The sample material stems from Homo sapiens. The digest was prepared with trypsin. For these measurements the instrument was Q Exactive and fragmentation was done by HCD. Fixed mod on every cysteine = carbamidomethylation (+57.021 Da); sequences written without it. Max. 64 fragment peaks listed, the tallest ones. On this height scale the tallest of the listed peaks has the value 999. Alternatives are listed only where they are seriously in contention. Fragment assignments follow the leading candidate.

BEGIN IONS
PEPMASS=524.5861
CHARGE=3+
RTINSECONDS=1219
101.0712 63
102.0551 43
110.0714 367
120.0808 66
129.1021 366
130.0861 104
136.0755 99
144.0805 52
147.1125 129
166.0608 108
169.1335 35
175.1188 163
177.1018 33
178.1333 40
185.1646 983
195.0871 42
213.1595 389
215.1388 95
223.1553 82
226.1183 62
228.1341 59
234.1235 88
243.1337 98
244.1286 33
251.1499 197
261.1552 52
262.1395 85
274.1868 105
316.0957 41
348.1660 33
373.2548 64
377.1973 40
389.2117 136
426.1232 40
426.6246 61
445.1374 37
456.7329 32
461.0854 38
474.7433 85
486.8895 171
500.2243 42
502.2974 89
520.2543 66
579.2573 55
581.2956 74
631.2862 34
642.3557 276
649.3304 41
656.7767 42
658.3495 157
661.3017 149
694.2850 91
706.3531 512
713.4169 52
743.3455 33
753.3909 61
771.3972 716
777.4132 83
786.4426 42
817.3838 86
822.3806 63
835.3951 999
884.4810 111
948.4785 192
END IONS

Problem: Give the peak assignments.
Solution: {"y1": 147.1125, "y2": 262.1395, "y4": 579.2573, "y5": 694.2850, "y6": 822.3806, "y11^2": 661.3017, "y12^3": 486.8895, "b2": 251.1499, "y1-18": 129.1021, "y1-17": 130.0861, "y2-18": 244.1286, "y8-17^2": 500.2243, "a2": 223.1553, "immonium H": 110.0714, "immonium F": 120.0808}

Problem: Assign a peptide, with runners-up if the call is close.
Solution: LHGFTGHKDWMDK (confident, 99%)